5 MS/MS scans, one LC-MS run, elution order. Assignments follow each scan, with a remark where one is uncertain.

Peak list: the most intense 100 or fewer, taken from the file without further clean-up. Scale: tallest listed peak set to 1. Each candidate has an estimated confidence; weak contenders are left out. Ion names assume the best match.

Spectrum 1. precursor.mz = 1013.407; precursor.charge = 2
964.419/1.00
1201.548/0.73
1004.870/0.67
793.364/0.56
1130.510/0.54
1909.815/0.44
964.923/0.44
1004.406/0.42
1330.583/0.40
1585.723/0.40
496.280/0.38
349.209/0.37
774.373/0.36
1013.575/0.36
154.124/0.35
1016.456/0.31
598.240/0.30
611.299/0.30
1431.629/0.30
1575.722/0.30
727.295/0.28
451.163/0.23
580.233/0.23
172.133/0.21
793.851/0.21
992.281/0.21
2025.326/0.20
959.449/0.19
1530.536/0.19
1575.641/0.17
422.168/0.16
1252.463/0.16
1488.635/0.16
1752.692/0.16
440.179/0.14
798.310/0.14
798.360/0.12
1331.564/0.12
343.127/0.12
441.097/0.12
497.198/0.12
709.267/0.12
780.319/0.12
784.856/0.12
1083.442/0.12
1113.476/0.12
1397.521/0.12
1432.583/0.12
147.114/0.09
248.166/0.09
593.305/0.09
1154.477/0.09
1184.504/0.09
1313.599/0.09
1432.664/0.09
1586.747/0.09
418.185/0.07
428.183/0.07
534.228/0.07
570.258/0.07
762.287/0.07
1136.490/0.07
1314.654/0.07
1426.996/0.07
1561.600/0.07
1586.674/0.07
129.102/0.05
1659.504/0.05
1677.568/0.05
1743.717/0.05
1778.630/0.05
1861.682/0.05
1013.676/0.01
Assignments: 147.114 -> y1+ +K | 349.209 -> y3+ +TT | 496.280 -> y4+ +F | 611.299 -> y5+ +D | 774.373 -> y6+ +Y | 959.449 -> y8+ +NA | 1016.456 -> y9+ +G | 1130.510 -> y10+ +N | 1201.548 -> y11+ +A | 1330.583 -> y12+ +E | 1431.629 -> y13+ +T | 1488.635 -> y14+ +G | 1585.723 -> y15+ +P | 793.364 -> y15++ | 1752.692 -> y16+ +S(ph) | 441.097 -> b4+ | 1252.463 -> b13+ | 1530.536 -> b15+ +YD | 1778.630 -> b17+ +FT | 129.102 -> y1-H2O+ | 1113.476 -> y10-NH3+ | 1184.504 -> y11-NH3+ | 784.856 -> y15-NH3++ | 343.127 -> b4-H3PO4+ | 440.179 -> b5-H3PO4+ | 497.198 -> b6-H3PO4+ | 598.240 -> b7-H3PO4+ | 727.295 -> b8-H3PO4+ | 798.310 -> b9-H3PO4+ | 1083.442 -> b12-H3PO4+ | 1154.477 -> b13-H3PO4+ | 1397.521 -> b14-H2O+ | 1432.583 -> b15-H3PO4+ | 1861.682 -> b18-H2O+ | 964.419 -> precursor-H3PO4++ | 1004.406 -> precursor-H2O++ | 964.923 -> precursor-H3PO4++ iso1
First choice: GSES(ph)PGTEANGNAYDFTTK, 85% or GS(ph)ESPGTEANGNAYDFTTK, 15%
The peaks do not settle the modification site.
Matched intensity: 63%
Bonds covered: 15 of 18
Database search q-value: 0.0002

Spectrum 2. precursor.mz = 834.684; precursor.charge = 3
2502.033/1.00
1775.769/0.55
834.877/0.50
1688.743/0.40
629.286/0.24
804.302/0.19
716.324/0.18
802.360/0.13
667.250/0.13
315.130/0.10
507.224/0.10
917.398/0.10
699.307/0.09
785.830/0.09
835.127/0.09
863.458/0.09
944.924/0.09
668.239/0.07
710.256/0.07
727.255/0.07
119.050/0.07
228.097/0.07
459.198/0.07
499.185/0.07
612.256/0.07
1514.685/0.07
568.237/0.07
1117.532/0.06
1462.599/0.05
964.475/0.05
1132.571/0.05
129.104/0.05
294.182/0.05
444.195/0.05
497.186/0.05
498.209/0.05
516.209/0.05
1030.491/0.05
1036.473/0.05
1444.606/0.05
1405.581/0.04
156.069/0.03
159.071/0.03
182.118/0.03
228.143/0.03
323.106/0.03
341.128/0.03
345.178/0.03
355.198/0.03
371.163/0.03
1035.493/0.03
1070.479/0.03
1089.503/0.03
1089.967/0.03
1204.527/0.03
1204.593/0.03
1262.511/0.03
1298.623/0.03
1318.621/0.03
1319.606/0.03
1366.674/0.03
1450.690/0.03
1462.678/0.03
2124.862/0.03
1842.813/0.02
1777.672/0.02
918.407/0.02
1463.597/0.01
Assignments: 507.224 -> y4+ | 667.250 -> y5+ +C(cam) | 804.302 -> y6+ +H | 917.398 -> y7+ +L | 459.198 -> y7++ | 1030.491 -> y8+ +L | 1117.532 -> y9+ +S | 1204.527 -> y10+ +S | 1688.743 -> y16+ | 1775.769 -> y17+ +S | 944.924 -> y18++ +I | 727.255 -> b7+ | 1444.606 -> y14-H2O+ | 1036.473 -> y20-H2O++ | 228.097 -> b3-H3PO4+ | 315.130 -> b4-H3PO4+ | 516.209 -> b6-H3PO4+ | 629.286 -> b7-H3PO4+ | 716.324 -> b8-H3PO4+ | 2502.033 -> precursor+ | 345.178 -> int(GSSL) | 918.407 -> y7+ iso1
First choice: TGS(ph)SSNISPEGSGGSSLLHC(cam)AC(cam)EK, 35% or TGSSS(ph)NISPEGSGGSSLLHC(cam)AC(cam)EK, 25% or T(ph)GSSSNISPEGSGGSSLLHC(cam)AC(cam)EK, 15% or TGSS(ph)SNISPEGSGGSSLLHC(cam)AC(cam)EK, 15%
The peaks do not settle the modification site.

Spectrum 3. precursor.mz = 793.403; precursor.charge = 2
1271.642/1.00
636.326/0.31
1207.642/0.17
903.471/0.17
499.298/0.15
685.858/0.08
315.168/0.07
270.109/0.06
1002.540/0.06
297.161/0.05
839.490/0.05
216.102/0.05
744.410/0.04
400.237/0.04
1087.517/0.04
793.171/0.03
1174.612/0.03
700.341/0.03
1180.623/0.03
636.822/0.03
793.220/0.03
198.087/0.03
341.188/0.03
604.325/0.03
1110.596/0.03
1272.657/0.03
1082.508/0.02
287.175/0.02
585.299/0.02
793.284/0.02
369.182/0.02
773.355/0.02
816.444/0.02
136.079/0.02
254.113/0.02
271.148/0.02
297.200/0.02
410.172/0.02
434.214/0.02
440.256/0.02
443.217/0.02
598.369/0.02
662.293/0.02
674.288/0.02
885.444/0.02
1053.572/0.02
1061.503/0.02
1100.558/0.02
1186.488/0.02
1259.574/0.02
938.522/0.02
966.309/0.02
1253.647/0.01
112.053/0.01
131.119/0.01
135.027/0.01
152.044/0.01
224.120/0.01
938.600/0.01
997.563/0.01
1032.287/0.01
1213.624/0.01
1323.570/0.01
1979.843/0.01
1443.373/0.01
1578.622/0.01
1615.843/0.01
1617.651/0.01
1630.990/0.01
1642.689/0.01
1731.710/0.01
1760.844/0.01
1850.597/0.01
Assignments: 499.298 -> y5+ | 598.369 -> y6+ +V | 816.444 -> y8+ +AM(ox) | 903.471 -> y9+ +S | 1002.540 -> y10+ +V | 1174.612 -> y12+ +GD | 1271.642 -> y13+ +P | 636.326 -> y13++ | 685.858 -> y14++ +V | 216.102 -> b2+ +NT | 315.168 -> b3+ +V | 1087.517 -> b11+ | 885.444 -> y9-H2O+ | 1053.572 -> y11-CH4SO+ | 1100.558 -> y11-NH3+ | 1110.596 -> y12-CH4SO+ | 1207.642 -> y13-CH4SO+ | 1253.647 -> y13-H2O+ | 604.325 -> y13-CH4SO++ | 198.087 -> b2-H2O+ | 297.161 -> b3-H2O+ | 287.175 -> a3+ | 270.109 -> int(PGD) | 636.822 -> y13++ iso1
First choice: NTVPGDVSAM(ox)VPGGIR, 99%
Matched intensity: 74%
Bonds covered: 8 of 15
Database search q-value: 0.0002

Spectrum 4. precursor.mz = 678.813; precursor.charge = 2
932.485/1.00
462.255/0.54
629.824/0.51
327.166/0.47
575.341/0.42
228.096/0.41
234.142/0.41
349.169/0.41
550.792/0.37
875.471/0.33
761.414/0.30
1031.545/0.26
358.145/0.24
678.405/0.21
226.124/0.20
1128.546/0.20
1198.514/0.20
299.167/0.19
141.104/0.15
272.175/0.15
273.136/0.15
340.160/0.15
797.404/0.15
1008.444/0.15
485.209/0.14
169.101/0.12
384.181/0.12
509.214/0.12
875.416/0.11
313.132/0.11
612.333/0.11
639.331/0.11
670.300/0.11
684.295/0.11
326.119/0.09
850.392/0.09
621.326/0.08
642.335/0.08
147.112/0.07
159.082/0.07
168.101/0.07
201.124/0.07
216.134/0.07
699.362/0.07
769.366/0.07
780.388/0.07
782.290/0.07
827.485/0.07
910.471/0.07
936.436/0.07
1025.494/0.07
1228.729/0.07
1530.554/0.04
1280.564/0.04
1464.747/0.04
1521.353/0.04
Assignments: 147.112 -> y1+ +K | 234.142 -> y2+ +S | 349.169 -> y3+ +D | 462.255 -> y4+ +L | 575.341 -> y5+ +I | 761.414 -> y6+ +W | 875.471 -> y7+ +N | 932.485 -> y8+ +G | 1031.545 -> y9+ +V | 782.290 -> b7+ | 1008.444 -> b9+ +IL | 216.134 -> y2-H2O+ | 550.792 -> y10-H3PO4++ | 228.096 -> b3-H3PO4+ | 327.166 -> b4-H3PO4+ | 384.181 -> b5-H3PO4+ | 684.295 -> b7-H3PO4+ | 797.404 -> b8-H3PO4+ | 910.471 -> b9-H3PO4+ | 1025.494 -> b10-H3PO4+ | 629.824 -> precursor-H3PO4++ | 670.300 -> precursor-NH3++
First choice: SAS(ph)VGNWILDSK, 65% or S(ph)ASVGNWILDSK, 30%
The peaks do not settle the modification site.

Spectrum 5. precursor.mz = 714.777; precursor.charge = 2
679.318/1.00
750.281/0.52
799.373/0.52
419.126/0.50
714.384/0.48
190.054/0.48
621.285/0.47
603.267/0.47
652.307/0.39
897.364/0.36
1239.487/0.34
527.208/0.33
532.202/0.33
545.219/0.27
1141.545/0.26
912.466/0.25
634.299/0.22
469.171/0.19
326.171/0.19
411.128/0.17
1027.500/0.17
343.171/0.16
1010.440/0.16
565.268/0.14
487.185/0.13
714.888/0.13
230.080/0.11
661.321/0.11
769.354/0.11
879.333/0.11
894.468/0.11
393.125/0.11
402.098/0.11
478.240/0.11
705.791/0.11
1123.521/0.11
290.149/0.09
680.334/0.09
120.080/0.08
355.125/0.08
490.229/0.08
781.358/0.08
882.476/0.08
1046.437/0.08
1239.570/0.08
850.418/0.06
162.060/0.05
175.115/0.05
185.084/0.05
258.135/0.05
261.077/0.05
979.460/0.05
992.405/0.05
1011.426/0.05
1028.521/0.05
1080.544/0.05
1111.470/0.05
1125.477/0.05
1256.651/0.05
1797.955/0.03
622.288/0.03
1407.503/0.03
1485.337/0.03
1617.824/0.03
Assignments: 175.115 -> y1+ +R | 750.281 -> y6+ | 897.364 -> y7+ +F | 1010.440 -> y8+ +L | 1125.477 -> y9+ +D | 1239.487 -> y10+ +N | 190.054 -> b1+ +(ac)-M(ox) | 419.126 -> b3+ +ND | 532.202 -> b4+ +L | 478.240 -> y4-H3PO4+ | 565.268 -> y5-H3PO4+ | 652.307 -> y6-H3PO4+ | 799.373 -> y7-H3PO4+ | 879.333 -> y7-H2O+ | 912.466 -> y8-H3PO4+ | 992.405 -> y8-H2O+ | 1027.500 -> y9-H3PO4+ | 1141.545 -> y10-H3PO4+ | 355.125 -> b3-CH4SO+ | 402.098 -> b3-NH3+ | 162.060 -> a1+ | 230.080 -> int(ND) | 490.229 -> int(NDLF) | 120.080 -> Imm-F
First choice: (ac)-M(ox)NDLFSSS(ph)FSR, 50% or (ac)-M(ox)NDLFSSSFS(ph)R, 45%
The peaks do not settle the modification site.
Organism: Arabidopsis thaliana

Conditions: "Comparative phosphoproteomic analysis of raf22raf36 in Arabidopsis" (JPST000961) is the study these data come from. Sampled organism(s): Arabidopsis thaliana. The study examines how the Raf-like kinases Raf36 and Raf22, which act downstream of SnRK2 kinases, shape abscisic acid (ABA) signalling in Arabidopsis. Phosphoproteomes of wild-type and raf22raf36-1 double mutant plants were compared to find proteins phosphorylated downstream of these kinases. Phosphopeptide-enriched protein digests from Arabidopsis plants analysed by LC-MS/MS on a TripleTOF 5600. Digest: trypsin. Instrument for these spectra: TripleTOF 5600.